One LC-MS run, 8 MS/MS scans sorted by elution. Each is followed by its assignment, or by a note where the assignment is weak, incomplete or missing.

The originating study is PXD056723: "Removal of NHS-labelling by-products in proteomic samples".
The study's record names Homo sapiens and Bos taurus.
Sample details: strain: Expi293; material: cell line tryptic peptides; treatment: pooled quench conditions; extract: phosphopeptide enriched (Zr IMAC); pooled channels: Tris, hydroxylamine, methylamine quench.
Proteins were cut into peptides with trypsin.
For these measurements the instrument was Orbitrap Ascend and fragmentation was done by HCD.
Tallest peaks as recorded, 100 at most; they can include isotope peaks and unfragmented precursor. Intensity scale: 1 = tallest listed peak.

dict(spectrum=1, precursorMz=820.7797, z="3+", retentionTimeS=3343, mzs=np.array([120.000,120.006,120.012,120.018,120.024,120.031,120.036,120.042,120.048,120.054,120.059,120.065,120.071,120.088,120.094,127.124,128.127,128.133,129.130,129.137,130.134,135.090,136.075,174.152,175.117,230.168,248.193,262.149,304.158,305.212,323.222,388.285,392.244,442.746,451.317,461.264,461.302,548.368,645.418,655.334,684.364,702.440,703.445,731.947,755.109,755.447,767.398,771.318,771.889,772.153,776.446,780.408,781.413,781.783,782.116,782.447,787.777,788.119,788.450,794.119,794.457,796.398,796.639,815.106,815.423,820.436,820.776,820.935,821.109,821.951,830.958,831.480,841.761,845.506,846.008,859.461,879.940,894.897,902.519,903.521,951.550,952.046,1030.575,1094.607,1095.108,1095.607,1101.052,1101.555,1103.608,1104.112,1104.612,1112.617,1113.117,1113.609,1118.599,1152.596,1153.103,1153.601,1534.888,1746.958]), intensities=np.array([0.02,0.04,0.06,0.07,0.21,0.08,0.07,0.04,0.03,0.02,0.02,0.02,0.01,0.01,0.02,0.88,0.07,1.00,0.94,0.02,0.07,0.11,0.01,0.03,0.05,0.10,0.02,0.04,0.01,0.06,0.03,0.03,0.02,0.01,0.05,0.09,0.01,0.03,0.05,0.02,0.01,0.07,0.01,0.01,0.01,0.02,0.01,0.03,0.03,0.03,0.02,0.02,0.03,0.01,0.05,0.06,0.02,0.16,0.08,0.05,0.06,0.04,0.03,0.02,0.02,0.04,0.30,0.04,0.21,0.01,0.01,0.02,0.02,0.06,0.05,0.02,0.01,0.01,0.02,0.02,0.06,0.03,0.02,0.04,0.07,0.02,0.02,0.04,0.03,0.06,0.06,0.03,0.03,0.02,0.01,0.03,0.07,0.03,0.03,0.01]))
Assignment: [+304.2071]-SS[+79.9663]PDGGLK[+304.2071]GAAEGPPK[+304.2071] - 99%
Ion assignments: 451.317 = y1+, 548.368 = y2+, 645.418 = y3+, 702.440 = y4+, 831.480 = y5+, 902.519 = y6+, 1030.575 = y8+, 731.947 = y9++, 845.506 = y12++, 951.550 = y14++, 392.244 = b1+, 771.318 = b4+, 815.423 = b11++, 879.940 = b12++, 461.264 = b2-H3PO4+, 830.958 = b12-H3PO4++, 859.461 = b13-H3PO4++, 788.119 = prec-H3PO4+++, 815.106 = prec-NH3+++, 820.776 = prec+++, 305.212 = whole tag, 127.124 = reporter ion, 128.127 = reporter ion, 128.133 = reporter ion, 129.130 = reporter ion, 129.137 = reporter ion, 130.134 = reporter ion, 703.445 = y4+ 13C, 788.450 = prec-H3PO4+++ 13C, 821.109 = prec+++ 13C, 846.008 = y12++ 13C, 903.521 = y6+ 13C, 952.046 = y14++ 13C

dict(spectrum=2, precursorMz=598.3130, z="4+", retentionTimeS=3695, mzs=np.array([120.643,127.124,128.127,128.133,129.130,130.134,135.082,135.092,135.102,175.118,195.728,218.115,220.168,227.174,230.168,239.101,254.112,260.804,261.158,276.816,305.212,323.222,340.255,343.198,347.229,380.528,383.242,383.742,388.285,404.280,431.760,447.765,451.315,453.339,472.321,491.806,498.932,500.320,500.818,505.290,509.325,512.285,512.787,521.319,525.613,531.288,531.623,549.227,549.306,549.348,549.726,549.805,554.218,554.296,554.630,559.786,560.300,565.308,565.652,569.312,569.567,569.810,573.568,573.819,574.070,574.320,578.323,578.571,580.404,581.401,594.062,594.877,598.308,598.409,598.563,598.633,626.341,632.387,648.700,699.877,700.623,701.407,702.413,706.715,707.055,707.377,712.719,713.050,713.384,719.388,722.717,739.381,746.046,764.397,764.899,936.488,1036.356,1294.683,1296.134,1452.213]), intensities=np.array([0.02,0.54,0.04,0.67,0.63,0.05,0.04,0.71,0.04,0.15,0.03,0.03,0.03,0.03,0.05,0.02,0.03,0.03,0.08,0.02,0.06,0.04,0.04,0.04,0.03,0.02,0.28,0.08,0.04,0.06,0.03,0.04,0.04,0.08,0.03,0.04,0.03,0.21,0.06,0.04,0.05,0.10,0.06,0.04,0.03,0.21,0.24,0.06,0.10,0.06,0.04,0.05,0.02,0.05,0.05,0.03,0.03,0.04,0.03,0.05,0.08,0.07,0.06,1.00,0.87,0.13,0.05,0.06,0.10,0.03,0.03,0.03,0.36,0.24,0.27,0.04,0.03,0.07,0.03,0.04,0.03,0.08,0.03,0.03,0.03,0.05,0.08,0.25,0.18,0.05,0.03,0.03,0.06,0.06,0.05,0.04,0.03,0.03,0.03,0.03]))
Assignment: [+304.2071]-VLDS[+79.9663]PSRLDEEHRLIAR - 90% or [+304.2071]-VLDSPS[+79.9663]RLDEEHRLIAR - 10%
Ion assignments (top candidate): 175.118 = y1+, 472.321 = y4+, 383.242 = y6++, 447.765 = y7++, 512.285 = y8++, 626.341 = y10++, 531.288 = y13+++, 404.280 = b1+, 632.387 = b3+, 739.381 = b16+++, 701.407 = b4-H3PO4+, 699.877 = b10-H3PO4++, 764.397 = b11-H3PO4++, 573.819 = prec-H3PO4++++, 594.062 = prec-NH3++++, 305.212 = whole tag, 127.124 = reporter ion, 128.127 = reporter ion, 128.133 = reporter ion, 129.130 = reporter ion, 130.134 = reporter ion, 383.742 = y6++ 13C, 512.787 = y8++ 13C, 531.623 = y13+++ 13C, 574.070 = prec-H3PO4++++ 13C, 574.320 = prec-H3PO4++++ 13C2, 702.413 = b4-H3PO4+ 13C, 764.899 = b11-H3PO4++ 13C

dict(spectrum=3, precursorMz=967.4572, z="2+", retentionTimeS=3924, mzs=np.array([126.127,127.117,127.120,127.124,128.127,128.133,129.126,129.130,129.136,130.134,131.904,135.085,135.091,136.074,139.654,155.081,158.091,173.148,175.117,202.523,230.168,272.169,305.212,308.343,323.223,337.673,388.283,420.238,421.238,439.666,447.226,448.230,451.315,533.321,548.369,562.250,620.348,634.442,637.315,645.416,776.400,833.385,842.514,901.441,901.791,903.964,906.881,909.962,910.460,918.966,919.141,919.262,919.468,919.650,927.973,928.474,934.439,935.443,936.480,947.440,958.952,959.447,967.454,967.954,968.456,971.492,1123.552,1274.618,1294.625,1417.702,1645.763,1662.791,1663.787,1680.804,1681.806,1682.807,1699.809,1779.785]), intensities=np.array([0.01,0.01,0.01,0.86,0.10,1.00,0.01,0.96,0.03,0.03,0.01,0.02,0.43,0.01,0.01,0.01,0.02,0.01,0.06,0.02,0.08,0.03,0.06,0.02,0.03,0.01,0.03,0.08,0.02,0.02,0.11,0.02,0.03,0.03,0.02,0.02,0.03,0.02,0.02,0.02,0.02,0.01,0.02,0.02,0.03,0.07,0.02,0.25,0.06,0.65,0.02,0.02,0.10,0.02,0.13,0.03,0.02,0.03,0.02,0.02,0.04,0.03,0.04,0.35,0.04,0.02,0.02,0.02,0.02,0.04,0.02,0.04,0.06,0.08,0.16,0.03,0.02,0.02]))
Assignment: [+304.2071]-DISS[+79.9663]SLNSLADSNAR - 55% or [+304.2071]-DISSS[+79.9663]LNSLADSNAR - 40%
Ion assignments (top candidate): 175.117 = y1+, 447.226 = y4+, 562.250 = y5+, 947.440 = y9+, 420.238 = b1+, 533.321 = b2+, 620.348 = b3+, 158.091 = y1-NH3+, 776.400 = b5-H3PO4+, 958.952 = prec-NH3++, 967.454 = prec++, 305.212 = whole tag, 126.127 = reporter ion, 127.120 = reporter ion, 127.124 = reporter ion, 128.127 = reporter ion, 128.133 = reporter ion, 129.126 = reporter ion, 129.130 = reporter ion, 129.136 = reporter ion, 130.134 = reporter ion, 421.238 = b1+ 13C, 448.230 = y4+ 13C, 959.447 = prec-NH3++ 13C

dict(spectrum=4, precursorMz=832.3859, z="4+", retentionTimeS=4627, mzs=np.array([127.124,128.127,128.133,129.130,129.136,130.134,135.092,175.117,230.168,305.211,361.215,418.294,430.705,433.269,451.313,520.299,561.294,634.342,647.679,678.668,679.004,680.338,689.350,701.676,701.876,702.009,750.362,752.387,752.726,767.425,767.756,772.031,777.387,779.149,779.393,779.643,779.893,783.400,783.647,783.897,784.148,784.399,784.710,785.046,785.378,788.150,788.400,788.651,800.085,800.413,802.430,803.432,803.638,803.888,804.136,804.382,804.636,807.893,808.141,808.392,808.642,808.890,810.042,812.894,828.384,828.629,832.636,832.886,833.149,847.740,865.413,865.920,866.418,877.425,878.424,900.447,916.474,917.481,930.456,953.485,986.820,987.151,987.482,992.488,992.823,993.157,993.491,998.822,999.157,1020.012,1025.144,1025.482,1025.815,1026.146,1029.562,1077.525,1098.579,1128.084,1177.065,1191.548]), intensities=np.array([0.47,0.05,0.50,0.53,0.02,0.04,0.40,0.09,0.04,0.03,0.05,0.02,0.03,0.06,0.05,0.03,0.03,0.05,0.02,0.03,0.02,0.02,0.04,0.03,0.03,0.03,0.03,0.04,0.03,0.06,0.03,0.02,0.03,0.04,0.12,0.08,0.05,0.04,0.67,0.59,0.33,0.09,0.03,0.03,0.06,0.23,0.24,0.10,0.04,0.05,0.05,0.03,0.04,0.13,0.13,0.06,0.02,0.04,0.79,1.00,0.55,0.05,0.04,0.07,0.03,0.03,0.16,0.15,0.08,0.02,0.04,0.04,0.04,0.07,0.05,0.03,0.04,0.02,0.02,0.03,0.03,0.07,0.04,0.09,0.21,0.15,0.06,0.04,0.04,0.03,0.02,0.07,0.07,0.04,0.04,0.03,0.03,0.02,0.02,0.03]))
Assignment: [+304.2071]-QSNQDAQDIERAS[+79.9663]FRS[+79.9663]LNLQAESVR - 90%
Ion assignments: 175.117 = y1+, 361.215 = y3+, 561.294 = y5+, 689.350 = y6+, 802.430 = y7+, 916.474 = y8+, 1029.562 = y9+, 750.362 = y12++, 433.269 = b1+, 520.299 = b2+, 634.342 = b3+, 877.425 = b5+, 1191.548 = b8+, 1098.579 = y10-H3PO4+, 930.456 = b6-H2O+, 865.413 = b13-H3PO4++, 807.893 = prec-H3PO4++++, 305.211 = whole tag, 127.124 = reporter ion, 128.127 = reporter ion, 128.133 = reporter ion, 129.130 = reporter ion, 129.136 = reporter ion, 130.134 = reporter ion, 803.432 = y7+ 13C, 865.920 = b13-H3PO4++ 13C, 866.418 = b13-H3PO4++ 13C2, 878.424 = b5+ 13C, 917.481 = y8+ 13C

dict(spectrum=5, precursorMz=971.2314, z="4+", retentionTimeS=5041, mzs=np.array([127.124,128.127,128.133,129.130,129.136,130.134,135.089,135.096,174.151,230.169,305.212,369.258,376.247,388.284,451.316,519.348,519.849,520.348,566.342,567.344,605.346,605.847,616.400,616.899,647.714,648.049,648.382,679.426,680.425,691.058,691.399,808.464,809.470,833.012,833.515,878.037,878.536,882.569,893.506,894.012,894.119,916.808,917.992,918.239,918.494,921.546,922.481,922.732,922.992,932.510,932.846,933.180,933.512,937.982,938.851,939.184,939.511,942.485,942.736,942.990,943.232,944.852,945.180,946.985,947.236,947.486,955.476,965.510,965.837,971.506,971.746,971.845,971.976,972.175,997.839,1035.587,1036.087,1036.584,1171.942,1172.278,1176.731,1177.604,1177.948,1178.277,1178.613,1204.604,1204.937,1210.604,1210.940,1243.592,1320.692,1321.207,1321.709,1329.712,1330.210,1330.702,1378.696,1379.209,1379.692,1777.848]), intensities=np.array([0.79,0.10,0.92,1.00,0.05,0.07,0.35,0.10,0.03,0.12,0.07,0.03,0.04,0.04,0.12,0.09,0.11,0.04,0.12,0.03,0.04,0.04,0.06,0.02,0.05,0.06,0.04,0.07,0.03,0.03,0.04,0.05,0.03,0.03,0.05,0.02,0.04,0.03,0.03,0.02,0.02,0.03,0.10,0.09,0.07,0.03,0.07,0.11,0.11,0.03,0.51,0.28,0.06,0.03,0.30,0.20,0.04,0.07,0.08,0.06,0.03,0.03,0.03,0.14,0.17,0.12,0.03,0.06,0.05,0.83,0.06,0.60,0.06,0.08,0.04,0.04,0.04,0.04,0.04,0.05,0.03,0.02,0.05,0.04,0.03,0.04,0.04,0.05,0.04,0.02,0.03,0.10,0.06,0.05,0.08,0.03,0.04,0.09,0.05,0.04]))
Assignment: [+304.2071]-K[+304.2071]VEEDLK[+304.2071]ADEPSS[+79.9663]EES[+79.9663]DLEIDK[+304.2071] - 35% or [+304.2071]-K[+304.2071]VEEDLK[+304.2071]ADEPS[+79.9663]SEES[+79.9663]DLEIDK[+304.2071] - 30% or [+304.2071]-K[+304.2071]VEEDLK[+304.2071]ADEPS[+79.9663]S[+79.9663]EESDLEIDK[+304.2071] - 25%
Ion assignments (top candidate): 451.316 = y1+, 566.342 = y2+, 679.426 = y3+, 808.464 = y4+, 921.546 = y5+, 369.258 = b1++, 605.346 = b5++, 878.037 = b7++, 647.714 = b9+++, 1035.587 = b10++, 305.212 = whole tag, 127.124 = reporter ion, 128.127 = reporter ion, 128.133 = reporter ion, 129.130 = reporter ion, 129.136 = reporter ion, 130.134 = reporter ion, 567.344 = y2+ 13C, 605.847 = b5++ 13C, 648.049 = b9+++ 13C, 648.382 = b9+++ 13C2, 680.425 = y3+ 13C, 809.470 = y4+ 13C, 878.536 = b7++ 13C, 1036.087 = b10++ 13C, 1036.584 = b10++ 13C2

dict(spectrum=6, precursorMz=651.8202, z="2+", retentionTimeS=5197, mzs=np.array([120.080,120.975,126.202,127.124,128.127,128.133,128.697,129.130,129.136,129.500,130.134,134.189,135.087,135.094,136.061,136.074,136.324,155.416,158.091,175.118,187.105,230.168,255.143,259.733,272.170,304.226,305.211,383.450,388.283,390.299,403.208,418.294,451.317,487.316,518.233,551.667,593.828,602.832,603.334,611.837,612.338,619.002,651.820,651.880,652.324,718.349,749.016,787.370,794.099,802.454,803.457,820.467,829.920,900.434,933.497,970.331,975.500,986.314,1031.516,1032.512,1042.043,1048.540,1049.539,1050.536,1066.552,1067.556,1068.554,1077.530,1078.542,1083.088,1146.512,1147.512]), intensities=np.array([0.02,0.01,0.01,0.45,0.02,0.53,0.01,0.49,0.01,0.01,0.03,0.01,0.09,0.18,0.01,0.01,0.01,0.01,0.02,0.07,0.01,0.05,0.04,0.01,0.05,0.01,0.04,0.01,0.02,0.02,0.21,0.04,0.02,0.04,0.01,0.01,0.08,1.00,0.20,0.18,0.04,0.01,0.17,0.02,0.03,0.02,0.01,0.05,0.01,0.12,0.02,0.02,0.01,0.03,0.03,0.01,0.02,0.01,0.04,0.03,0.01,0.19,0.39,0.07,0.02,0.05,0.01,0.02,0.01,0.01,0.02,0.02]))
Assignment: [+304.2071]-IS[+79.9663]LSDMPR - 98%
Ion assignments: 175.118 = y1+, 272.170 = y2+, 403.208 = y3+, 518.233 = y4+, 718.349 = y6+, 418.294 = b1+, 900.434 = b5+, 158.091 = y1-NH3+, 255.143 = y2-NH3+, 787.370 = y7-H3PO4+, 487.316 = b2-H3PO4+, 802.454 = b5-H3PO4+, 933.497 = b6-H3PO4+, 390.299 = a1+, 602.832 = prec-H3PO4++, 651.820 = prec++, 305.211 = whole tag, 127.124 = reporter ion, 128.127 = reporter ion, 128.133 = reporter ion, 129.130 = reporter ion, 129.136 = reporter ion, 130.134 = reporter ion, 603.334 = prec-H3PO4++ 13C, 652.324 = prec++ 13C, 803.457 = b5-H3PO4+ 13C

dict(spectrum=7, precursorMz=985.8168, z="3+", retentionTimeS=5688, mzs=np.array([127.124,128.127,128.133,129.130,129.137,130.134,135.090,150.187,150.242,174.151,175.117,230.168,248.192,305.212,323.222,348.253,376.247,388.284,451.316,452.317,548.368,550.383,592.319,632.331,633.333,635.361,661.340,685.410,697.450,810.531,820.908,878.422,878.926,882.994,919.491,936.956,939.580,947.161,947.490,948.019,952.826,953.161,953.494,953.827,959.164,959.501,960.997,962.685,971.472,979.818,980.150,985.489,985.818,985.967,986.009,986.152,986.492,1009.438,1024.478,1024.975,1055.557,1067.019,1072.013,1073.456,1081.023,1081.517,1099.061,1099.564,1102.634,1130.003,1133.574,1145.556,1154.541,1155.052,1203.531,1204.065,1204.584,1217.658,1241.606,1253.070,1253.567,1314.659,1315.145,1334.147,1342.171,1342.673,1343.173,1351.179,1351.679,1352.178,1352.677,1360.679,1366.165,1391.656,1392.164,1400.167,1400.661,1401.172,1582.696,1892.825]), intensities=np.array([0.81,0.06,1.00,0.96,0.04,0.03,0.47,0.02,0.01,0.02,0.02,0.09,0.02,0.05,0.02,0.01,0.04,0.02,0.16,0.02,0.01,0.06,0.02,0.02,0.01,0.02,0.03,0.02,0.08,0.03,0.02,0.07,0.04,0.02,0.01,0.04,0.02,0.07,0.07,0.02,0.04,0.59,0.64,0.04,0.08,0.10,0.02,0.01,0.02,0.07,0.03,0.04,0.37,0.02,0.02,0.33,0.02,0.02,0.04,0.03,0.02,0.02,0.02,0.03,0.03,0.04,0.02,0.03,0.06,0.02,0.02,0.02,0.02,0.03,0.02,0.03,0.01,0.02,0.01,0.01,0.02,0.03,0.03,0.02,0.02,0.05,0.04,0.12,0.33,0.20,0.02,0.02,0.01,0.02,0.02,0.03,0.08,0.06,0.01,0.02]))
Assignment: [+304.2071]-ASES[+79.9663]SSEEK[+304.2071]DDYEIFVK[+304.2071] - 80% or [+304.2071]-ASESS[+79.9663]SEEK[+304.2071]DDYEIFVK[+304.2071] - 15%
Ion assignments (top candidate): 451.316 = y1+, 550.383 = y2+, 697.450 = y3+, 810.531 = y4+, 939.580 = y5+, 1102.634 = y6+, 1217.658 = y7+, 882.994 = y9++, 1055.557 = y12++, 1099.061 = y13++, 376.247 = b1+, 592.319 = b3+, 1073.456 = b13++, 1130.003 = b14++, 1203.531 = b15++, 1253.070 = b16++, 1314.659 = y8-H2O+, 1133.574 = y14-H3PO4++, 1241.606 = y16-H3PO4++, 661.340 = b4-H3PO4+, 820.908 = b10-H3PO4++, 878.422 = b11-H3PO4++, 1024.478 = b13-H3PO4++, 1081.023 = b14-H3PO4++, 1154.541 = b15-H3PO4++, 1204.065 = b16-H3PO4++, 348.253 = a1+, 953.161 = prec-H3PO4+++, 979.818 = prec-H2O+++, 985.818 = prec+++, 305.212 = whole tag, 127.124 = reporter ion, 128.127 = reporter ion, 128.133 = reporter ion, 129.130 = reporter ion, 129.137 = reporter ion, 130.134 = reporter ion, 452.317 = y1+ 13C, 878.926 = b11-H3PO4++ 13C, 953.494 = prec-H3PO4+++ 13C, 953.827 = prec-H3PO4+++ 13C2, 980.150 = prec-H2O+++ 13C, 986.152 = prec+++ 13C, 986.492 = prec+++ 13C2, 1024.975 = b13-H3PO4++ 13C, 1081.517 = b14-H3PO4++ 13C, 1099.564 = y13++ 13C, 1155.052 = b15-H3PO4++ 13C, 1253.567 = b16++ 13C

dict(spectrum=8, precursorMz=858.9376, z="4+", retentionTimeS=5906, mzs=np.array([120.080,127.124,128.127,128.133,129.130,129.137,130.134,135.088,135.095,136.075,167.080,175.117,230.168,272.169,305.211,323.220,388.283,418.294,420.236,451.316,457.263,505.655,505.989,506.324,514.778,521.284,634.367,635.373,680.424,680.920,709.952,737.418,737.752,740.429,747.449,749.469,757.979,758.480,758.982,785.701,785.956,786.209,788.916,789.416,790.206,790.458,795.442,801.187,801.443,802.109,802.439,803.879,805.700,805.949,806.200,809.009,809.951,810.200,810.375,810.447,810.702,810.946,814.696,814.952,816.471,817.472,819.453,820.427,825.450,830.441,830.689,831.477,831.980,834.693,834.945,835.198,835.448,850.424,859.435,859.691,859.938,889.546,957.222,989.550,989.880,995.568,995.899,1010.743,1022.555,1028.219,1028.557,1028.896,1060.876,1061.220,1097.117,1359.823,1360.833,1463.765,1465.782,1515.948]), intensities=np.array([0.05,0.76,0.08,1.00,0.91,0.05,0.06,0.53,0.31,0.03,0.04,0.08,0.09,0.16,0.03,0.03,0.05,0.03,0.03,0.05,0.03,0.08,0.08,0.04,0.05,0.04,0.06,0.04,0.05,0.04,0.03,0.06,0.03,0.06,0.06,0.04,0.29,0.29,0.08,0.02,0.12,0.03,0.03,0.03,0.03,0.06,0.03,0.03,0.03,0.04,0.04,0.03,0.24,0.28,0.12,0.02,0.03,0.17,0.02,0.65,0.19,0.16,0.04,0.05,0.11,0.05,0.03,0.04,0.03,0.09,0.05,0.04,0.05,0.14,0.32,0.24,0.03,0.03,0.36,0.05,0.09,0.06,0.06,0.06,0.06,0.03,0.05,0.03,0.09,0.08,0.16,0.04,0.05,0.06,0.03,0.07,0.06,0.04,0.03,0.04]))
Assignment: [+304.2071]-DTLLS[+79.9663]PDS[+79.9663]SFEYVPPK[+304.2071]PK[+304.2071]PSR - 35% or [+304.2071]-DTLLS[+79.9663]PDSS[+79.9663]FEYVPPK[+304.2071]PK[+304.2071]PSR - 30% or [+304.2071]-DTLLS[+79.9663]PDSSFEY[+79.9663]VPPK[+304.2071]PK[+304.2071]PSR - 20%
Ion assignments (top candidate): 175.117 = y1+, 757.979 = y8++, 505.655 = y8+++, 420.236 = b1+, 521.284 = b2+, 634.367 = b3+, 747.449 = b4+, 749.469 = y8-NH3++, 816.471 = b5-H3PO4+, 120.080 = imm. F, 136.075 = imm. Y, 305.211 = whole tag, 127.124 = reporter ion, 128.127 = reporter ion, 128.133 = reporter ion, 129.130 = reporter ion, 129.137 = reporter ion, 130.134 = reporter ion, 505.989 = y8+++ 13C, 506.324 = y8+++ 13C2, 635.373 = b3+ 13C, 758.480 = y8++ 13C, 758.982 = y8++ 13C2, 817.472 = b5-H3PO4+ 13C